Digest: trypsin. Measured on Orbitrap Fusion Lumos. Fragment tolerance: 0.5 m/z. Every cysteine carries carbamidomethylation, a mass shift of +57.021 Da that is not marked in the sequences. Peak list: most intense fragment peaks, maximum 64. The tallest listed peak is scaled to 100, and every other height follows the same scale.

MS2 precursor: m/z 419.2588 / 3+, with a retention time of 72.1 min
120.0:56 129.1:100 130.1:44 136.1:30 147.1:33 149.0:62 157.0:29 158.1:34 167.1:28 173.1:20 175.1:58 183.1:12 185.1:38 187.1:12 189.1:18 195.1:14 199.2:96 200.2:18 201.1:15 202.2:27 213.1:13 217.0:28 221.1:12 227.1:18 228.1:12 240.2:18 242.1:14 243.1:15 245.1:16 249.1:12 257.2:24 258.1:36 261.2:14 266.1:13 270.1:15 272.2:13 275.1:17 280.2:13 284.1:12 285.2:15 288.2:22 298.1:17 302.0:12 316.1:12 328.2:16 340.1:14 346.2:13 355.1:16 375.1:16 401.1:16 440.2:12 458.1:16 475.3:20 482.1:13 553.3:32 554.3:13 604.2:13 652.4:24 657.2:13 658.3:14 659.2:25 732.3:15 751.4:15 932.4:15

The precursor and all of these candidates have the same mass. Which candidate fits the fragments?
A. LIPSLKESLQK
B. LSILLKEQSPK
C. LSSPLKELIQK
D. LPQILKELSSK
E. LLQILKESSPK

Answer: A
b and y ions that find a matching peak: 9 for A, 2 for B, 6 for C, 2 for D and 3 for E.

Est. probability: 0.99
Peak identities:
y1-H2O+: 129.1
a2+: 199.2
y1+: 147.1
b6+: 652.4
y2-H2O+: 257.2
y4+: 475.3
b2+: 227.1
y2+: 275.1
y6+++: 245.1
y8+: 932.4
y6+: 732.3
y5+: 604.2